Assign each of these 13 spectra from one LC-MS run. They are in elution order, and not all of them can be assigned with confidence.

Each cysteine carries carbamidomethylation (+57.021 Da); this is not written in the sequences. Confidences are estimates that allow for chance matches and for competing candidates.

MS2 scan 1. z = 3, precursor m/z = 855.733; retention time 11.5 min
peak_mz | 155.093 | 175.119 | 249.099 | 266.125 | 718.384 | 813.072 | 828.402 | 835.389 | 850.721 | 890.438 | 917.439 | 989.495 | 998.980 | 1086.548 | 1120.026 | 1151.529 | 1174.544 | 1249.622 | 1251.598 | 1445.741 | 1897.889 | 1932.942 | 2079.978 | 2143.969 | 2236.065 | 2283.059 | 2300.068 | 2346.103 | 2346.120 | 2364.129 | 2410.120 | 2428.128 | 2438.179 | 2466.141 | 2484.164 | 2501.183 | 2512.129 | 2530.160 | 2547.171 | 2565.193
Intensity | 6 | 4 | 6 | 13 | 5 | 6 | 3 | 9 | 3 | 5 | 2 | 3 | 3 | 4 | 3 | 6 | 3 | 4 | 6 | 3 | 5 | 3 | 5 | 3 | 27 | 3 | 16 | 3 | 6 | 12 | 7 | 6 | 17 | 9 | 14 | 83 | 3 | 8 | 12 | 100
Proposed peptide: HQGVM(+15.99)VGMGQK(+42.01)DSYVGDEAQSKR
Chance of being right: 25%
Annotated peaks:
- y1, 175.119
- y6, 718.384
- y8, 890.438
- y9, 989.495
- y17, 1897.889
- y18++, 998.980
- y19, 2143.969
- y21, 2300.068
- y22, 2428.128
- b2, 266.125
- y19-CH4SO, 2079.978
- y21-CH4SO, 2236.065
- y21-NH3, 2283.059
- y22-CH4SO, 2364.129
- y22-H2O, 2410.120
- b2-NH3, 249.099
- parent, 2565.193

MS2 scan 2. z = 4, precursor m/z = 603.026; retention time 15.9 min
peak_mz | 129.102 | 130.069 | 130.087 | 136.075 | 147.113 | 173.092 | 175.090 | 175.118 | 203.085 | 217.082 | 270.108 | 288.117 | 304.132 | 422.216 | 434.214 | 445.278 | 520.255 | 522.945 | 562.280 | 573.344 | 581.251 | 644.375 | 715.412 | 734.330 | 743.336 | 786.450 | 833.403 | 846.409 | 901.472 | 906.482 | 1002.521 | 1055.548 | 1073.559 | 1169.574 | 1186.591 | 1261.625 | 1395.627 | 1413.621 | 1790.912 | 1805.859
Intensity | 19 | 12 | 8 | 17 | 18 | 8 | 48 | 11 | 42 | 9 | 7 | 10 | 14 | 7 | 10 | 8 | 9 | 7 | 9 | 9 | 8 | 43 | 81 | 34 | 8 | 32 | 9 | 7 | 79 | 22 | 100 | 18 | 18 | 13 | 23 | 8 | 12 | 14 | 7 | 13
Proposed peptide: HQGVM(+15.99)VGMGQK(+42.01)DSYVGDEAQSK
Chance of being right: 20%
Alternatives: HQGVMVGM(+15.99)GQK(+42.01)DSYVGDEAQSK (15%)
Annotated peaks (top candidate):
- y1, 147.113
- y5, 562.280
- y7, 734.330
- y8, 833.403
- y16+++, 581.251
- b4, 422.216
- b13, 1413.621
- y1-H2O, 129.102
- y1-NH3, 130.087
- y3-NH3++, 173.092
- b13-H2O, 1395.627
- Y immonium, 136.075

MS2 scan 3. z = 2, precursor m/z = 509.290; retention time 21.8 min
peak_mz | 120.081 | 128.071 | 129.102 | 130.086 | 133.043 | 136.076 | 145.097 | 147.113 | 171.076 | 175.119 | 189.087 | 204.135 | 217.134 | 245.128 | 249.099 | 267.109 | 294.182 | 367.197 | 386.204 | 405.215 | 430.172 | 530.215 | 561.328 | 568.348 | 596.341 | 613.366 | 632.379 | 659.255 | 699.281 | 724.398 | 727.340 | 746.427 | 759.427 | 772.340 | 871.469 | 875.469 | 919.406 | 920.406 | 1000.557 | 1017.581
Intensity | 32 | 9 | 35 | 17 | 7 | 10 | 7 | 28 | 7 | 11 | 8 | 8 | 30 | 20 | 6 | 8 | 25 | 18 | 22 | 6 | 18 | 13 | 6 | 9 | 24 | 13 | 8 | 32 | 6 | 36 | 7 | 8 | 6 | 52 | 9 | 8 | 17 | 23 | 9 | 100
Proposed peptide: K(+14.02)ENPLQFK
Chance of being right: 80%
Alternatives: KE(+14.02)NPLQFK (10%)
Annotated peaks (top candidate):
- y1, 147.113
- y2, 294.182
- y5, 632.379
- y6, 746.427
- y7, 875.469
- b3, 386.204
- b5, 596.341
- b6, 724.398
- b7, 871.469
- y1-H2O, 129.102
- y1-NH3, 130.086
- y3-NH3, 405.215
- a5, 568.348
- parent, 1017.581
- F immonium, 120.081

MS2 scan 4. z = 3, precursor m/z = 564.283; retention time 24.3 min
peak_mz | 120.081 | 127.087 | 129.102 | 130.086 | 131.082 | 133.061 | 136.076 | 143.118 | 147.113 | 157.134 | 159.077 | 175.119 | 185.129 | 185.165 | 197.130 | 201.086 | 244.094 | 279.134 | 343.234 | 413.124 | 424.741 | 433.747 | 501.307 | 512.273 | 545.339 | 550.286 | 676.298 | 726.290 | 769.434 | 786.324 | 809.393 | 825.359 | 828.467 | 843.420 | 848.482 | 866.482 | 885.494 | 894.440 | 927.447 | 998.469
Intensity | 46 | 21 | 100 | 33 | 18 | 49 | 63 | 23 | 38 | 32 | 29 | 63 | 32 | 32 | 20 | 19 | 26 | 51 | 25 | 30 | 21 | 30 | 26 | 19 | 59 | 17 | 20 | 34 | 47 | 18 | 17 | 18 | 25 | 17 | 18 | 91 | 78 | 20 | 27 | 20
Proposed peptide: DCHLAQ(+0.98)VPSHTVVAR
Chance of being right: 85%
Theoretical neutral mass: 1689.8257 Da
Explained intensity: 30%
Bonds covered: 6 of 14
Taxon: Homo sapiens
Annotated peaks:
- y1, 175.119
- y5, 545.339
- y7, 769.434
- y8, 866.482
- y8++, 433.747
- b3, 413.124
- b6, 726.290
- b7, 825.359
- y8-H2O, 848.482
- y8-H2O++, 424.741

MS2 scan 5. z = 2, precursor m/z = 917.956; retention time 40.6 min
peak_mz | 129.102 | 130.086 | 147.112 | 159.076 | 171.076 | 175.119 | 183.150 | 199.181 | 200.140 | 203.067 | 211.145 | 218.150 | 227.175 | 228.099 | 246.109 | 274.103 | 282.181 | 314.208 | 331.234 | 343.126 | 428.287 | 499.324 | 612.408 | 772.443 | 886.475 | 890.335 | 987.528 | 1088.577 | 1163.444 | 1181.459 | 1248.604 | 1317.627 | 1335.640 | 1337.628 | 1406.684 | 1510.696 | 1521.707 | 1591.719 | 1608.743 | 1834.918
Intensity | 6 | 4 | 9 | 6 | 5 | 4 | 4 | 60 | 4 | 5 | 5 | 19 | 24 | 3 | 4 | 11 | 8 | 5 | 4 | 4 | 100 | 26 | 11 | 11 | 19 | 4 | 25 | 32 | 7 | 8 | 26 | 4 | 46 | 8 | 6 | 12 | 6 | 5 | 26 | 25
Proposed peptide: IISN(+0.98)ASCTTNCLAPLAK
Chance of being right: 98%
Theoretical neutral mass: 1833.8965 Da
Explained intensity: 86%
Bonds covered: 15 of 16
Taxon: Homo sapiens
Annotated peaks:
- y1, 147.112
- y2, 218.150
- y3, 331.234
- y4, 428.287
- y5, 499.324
- y6, 612.408
- y7, 772.443
- y8, 886.475
- y9, 987.528
- y10, 1088.577
- y11, 1248.604
- y12, 1335.640
- y13, 1406.684
- y14, 1521.707
- y15, 1608.743
- b2, 227.175
- b3, 314.208
- y1-H2O, 129.102
- y1-NH3, 130.086
- y2-H2O, 200.140
- y12-H2O, 1317.627
- y15-NH3, 1591.719
- a2, 199.181
- internal-AS, 159.076
- internal-PL-CO, 183.150
- internal-SN(+0.98), 203.067
- internal-PL, 211.145
- internal-SN(+0.98)A, 274.103
- internal-LAP, 282.181

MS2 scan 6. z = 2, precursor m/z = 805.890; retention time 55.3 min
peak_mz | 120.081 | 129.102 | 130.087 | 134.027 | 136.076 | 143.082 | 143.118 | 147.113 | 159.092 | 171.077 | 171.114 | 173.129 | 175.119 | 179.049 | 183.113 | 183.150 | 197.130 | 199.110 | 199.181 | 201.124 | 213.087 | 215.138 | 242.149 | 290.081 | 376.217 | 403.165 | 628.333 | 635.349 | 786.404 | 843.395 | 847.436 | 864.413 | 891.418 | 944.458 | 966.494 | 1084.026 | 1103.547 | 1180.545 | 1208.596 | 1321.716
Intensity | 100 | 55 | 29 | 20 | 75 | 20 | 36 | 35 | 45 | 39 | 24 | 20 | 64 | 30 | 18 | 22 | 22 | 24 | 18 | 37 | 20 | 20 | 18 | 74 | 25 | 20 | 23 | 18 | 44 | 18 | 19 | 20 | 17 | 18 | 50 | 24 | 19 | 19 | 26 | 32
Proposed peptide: CQ(+0.98)LEINFN(+0.98)TLQTK
Chance of being right: 25%
Alternatives: CQ(+0.98)LEIN(+0.98)FNTLQTK (25%)
Annotated peaks (top candidate):
- y1, 147.113
- y3, 376.217
- y8, 966.494
- y11, 1321.716
- b2, 290.081
- b3, 403.165
- y1-H2O, 129.102
- y1-NH3, 130.087
- F immonium, 120.081

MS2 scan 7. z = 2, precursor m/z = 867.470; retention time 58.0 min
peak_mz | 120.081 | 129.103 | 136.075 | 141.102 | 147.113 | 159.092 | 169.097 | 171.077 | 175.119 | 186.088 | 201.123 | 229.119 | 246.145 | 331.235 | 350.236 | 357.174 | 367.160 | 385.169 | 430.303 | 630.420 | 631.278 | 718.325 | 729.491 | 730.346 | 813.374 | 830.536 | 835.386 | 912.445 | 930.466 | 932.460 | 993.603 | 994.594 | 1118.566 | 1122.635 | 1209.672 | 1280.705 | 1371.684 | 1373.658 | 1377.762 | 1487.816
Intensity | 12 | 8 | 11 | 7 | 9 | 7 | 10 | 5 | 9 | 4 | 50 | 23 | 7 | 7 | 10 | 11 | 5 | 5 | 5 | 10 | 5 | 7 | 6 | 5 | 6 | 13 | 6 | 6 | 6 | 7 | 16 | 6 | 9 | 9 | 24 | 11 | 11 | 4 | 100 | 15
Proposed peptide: N(+0.98)LQPASEYTVSLVAIK
Chance of being right: 95%
Theoretical neutral mass: 1732.9247 Da
Explained intensity: 71%
Bonds covered: 12 of 15
Taxon: Homo sapiens
Annotated peaks:
- y1, 147.113
- y3, 331.235
- y4, 430.303
- y6, 630.420
- y7, 729.491
- y8, 830.536
- y9, 993.603
- y10, 1122.635
- y11, 1209.672
- y12, 1280.705
- y13, 1377.762
- b2, 229.119
- b3, 357.174
- y1-H2O, 129.103
- y14-H2O, 1487.816
- a2, 201.123
- internal-PA-CO, 141.102
- internal-PA, 169.097
- Y immonium, 136.075

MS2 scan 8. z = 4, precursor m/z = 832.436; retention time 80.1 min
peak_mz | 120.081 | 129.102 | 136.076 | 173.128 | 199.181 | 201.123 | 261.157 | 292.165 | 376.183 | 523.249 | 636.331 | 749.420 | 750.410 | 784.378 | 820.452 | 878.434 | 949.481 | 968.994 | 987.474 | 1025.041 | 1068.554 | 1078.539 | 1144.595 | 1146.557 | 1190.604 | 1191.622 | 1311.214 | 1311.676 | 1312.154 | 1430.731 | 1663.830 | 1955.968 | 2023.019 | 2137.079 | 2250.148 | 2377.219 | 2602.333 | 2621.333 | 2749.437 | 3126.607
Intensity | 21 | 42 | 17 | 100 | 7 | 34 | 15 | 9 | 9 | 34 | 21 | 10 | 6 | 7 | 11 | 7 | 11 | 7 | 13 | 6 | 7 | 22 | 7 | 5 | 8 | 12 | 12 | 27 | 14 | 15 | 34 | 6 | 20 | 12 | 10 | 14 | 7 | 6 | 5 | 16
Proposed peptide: SIVDYKPN(+0.98)LDLLEQQHQLIQ(+0.98)EALIFDNK
Chance of being right: 55%
Alternatives: SIVDYKPNLDLLEQ(+0.98)QHQLIQ(+0.98)EALIFDNK (15%); SIVDYKPNLDLLEQQ(+0.98)HQLIQ(+0.98)EALIFDNK (15%); SIVDYKPNLDLLEQQHQ(+0.98)LIQ(+0.98)EALIFDNK (10%)
Taxon: Homo sapiens
Annotated peaks (top candidate):
- y2, 261.157
- y3, 376.183
- y4, 523.249
- y5, 636.331
- y6, 749.420
- y7, 820.452
- y8, 949.481
- y9, 1078.539
- y10, 1191.622
- y22, 2621.333
- y23, 2749.437
- y26, 3126.607
- b2, 201.123
- b10, 1146.557
- b17, 2023.019
- b18++, 1068.554
- b19+++, 750.410
- y1-H2O, 129.102
- y16-H2O++, 968.994
- a2, 173.128
- internal-YK, 292.165
- F immonium, 120.081
- Y immonium, 136.076

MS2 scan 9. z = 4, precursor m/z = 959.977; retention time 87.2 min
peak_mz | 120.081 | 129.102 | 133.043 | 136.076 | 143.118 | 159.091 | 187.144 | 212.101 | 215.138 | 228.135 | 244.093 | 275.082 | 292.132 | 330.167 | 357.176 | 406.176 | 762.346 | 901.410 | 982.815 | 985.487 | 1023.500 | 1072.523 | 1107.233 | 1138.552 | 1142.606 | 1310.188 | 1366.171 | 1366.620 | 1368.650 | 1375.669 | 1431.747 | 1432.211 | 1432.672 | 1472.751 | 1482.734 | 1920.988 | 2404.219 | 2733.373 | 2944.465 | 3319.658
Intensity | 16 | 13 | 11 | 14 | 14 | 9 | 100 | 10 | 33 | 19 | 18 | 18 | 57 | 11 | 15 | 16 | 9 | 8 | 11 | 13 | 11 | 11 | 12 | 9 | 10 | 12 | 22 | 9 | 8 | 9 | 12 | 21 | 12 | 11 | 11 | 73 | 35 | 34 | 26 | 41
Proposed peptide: TIDDLEEK(+42.01)LAQAKEENVGLHQTLDQTLNELNCI
Chance of being right: 25%
Alternatives: TIDDLEEKLAQAK(+42.01)EENVGLHQTLDQTLNELNCI (10%)
Annotated peaks (top candidate):
- y2, 292.132
- y3, 406.176
- y6, 762.346
- b2, 215.138
- b3, 330.167
- b20++, 1138.552
- b21, 2404.219
- b24, 2733.373
- b26-H2O, 2944.465
- b26-H2O++, 1472.751
- a2, 187.144
- internal-LN, 228.135
- internal-EN, 244.093
- internal-NC, 275.082
- internal-LDQ, 357.176
- C(cam) immonium, 133.043
- K(ac) immonium, 143.118

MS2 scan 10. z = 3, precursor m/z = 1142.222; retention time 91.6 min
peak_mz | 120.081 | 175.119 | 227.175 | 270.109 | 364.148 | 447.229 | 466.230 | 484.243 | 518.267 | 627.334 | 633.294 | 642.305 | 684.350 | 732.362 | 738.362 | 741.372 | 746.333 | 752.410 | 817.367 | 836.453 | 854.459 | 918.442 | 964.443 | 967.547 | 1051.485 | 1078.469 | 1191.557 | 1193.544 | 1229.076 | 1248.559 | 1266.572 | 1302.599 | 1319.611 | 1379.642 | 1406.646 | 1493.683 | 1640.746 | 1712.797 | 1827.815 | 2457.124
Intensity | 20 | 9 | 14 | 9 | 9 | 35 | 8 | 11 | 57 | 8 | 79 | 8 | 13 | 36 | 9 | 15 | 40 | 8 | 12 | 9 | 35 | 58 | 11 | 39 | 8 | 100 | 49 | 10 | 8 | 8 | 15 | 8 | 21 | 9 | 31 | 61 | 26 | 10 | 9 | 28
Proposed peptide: ILVQDDLGLPN(+0.98)GLTFDAFSSQLCWVDAGTNR via the M+1 peak
Chance of being right: 90%
Theoretical neutral mass: 3422.6453 Da
Explained intensity: 80%
Bonds covered: 16 of 30
Taxon: Homo sapiens
Annotated peaks:
- y1, 175.119
- y4, 447.229
- y5, 518.267
- y6, 633.294
- y7, 732.362
- y8, 918.442
- y9, 1078.469
- y10, 1191.557
- y11, 1319.611
- y12, 1406.646
- y13, 1493.683
- y14, 1640.746
- y22, 2457.124
- b2, 227.175
- b6, 684.350
- b8, 854.459
- b9, 967.547
- y11-NH3, 1302.599
- b8-H2O, 836.453
- internal-PN(+0.98)G, 270.109
- internal-TFD, 364.148
- internal-PN(+0.98)GLT, 484.243
- F immonium, 120.081

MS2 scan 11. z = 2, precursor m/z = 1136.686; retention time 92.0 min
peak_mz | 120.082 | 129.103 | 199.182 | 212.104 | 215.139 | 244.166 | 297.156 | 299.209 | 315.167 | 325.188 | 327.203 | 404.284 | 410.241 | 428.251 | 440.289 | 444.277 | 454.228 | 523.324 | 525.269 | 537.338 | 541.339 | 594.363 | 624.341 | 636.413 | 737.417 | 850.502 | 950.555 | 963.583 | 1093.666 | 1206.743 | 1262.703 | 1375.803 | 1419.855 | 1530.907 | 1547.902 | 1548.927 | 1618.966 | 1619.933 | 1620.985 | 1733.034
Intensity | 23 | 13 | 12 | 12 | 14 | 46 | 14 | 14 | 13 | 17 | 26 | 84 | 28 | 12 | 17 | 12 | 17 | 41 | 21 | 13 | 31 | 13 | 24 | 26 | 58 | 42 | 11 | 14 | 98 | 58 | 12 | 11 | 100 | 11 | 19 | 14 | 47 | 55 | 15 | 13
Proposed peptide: LLGGVTIAQGGVLPN(+0.98)IQAVLLPK
Chance of being right: 50%
Alternatives: LLGGVTIAQGGVLPNIQ(+0.98)AVLLPK (35%)
Annotated peaks (top candidate):
- y2, 244.166
- y10, 1093.666
- y11, 1206.743
- y14, 1419.855
- y15, 1547.902
- y16, 1618.966
- b5, 440.289
- b6, 541.339
- y1-H2O, 129.103
- y15-NH3, 1530.907
- b6-H2O, 523.324
- b7-H2O, 636.413
- a2, 199.182
- internal-TI, 215.139
- internal-GGVT, 315.167
- internal-LGGV, 327.203
- internal-PN(+0.98)IQ, 454.228
- internal-PN(+0.98)IQA, 525.269
- internal-PN(+0.98)IQAV, 624.341

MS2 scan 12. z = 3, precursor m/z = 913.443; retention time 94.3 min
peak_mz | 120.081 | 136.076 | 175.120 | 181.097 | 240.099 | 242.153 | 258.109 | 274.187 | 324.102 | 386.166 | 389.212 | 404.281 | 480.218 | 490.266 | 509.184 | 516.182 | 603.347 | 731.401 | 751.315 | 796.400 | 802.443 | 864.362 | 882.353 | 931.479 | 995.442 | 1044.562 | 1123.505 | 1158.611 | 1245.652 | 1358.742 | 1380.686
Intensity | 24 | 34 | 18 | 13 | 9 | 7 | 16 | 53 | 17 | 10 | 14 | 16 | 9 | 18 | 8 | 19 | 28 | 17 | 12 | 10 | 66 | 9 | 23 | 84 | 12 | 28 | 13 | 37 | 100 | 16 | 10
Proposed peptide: YCGQLQ(+0.98)MIQEQISNLEAQITDVR
Chance of being right: 90%
Theoretical neutral mass: 2737.3051 Da
Explained intensity: 85%
Bonds covered: 18 of 22
Taxon: Homo sapiens
Annotated peaks:
- y1, 175.120
- y2, 274.187
- y3, 389.212
- y4, 490.266
- y5, 603.347
- y6, 731.401
- y7, 802.443
- y8, 931.479
- y9, 1044.562
- y10, 1158.611
- y11, 1245.652
- y12, 1358.742
- b2, 324.102
- b4, 509.184
- b6, 751.315
- b7, 882.353
- b8, 995.442
- b9, 1123.505
- internal-QE-H2O, 240.099
- internal-QL, 242.153
- internal-QE, 258.109
- internal-QEQ, 386.166
- Y immonium, 136.076

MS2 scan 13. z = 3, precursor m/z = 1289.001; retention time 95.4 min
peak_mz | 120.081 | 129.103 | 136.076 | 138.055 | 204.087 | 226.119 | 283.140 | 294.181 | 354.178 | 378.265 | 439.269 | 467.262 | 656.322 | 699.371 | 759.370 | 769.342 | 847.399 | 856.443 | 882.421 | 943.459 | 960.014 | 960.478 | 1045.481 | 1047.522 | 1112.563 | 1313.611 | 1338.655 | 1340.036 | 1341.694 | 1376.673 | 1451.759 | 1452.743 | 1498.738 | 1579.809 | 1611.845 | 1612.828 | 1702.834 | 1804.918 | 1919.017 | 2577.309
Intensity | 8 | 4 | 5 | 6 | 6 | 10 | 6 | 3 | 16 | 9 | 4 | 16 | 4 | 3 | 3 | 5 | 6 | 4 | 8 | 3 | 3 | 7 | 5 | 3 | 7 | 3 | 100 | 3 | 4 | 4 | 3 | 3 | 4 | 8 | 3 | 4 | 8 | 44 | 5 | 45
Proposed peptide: GIFNSN(+0.98)GGVLSSIETGVSIIIPQGAIPEGVEQEIYFK via the M+1 peak
Chance of being right: 90%
Theoretical neutral mass: 3862.9881 Da
Explained intensity: 68%
Bonds covered: 11 of 36
Taxon: Homo sapiens
Annotated peaks:
- y2, 294.181
- y5, 699.371
- y9, 1112.563
- y11, 1338.655
- y12, 1451.759
- y14, 1579.809
- y16, 1804.918
- y27++, 1452.743
- b9, 847.399
- b10, 960.478
- b11, 1047.522
- b14, 1376.673
- y1-H2O, 129.103
- b10-NH3, 943.459
- b18-H2O, 1702.834
- internal-PQ, 226.119
- internal-PQG, 283.140
- internal-PQGA, 354.178
- internal-PQGAI, 467.262
- F immonium, 120.081
- Y immonium, 136.076

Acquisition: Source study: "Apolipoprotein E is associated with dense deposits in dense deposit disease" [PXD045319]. The sample was prepared from Homo sapiens. Experimental condition: material: laser-microdissected glomeruli (FFPE kidney biopsy). Peptides were generated by digestion with trypsin.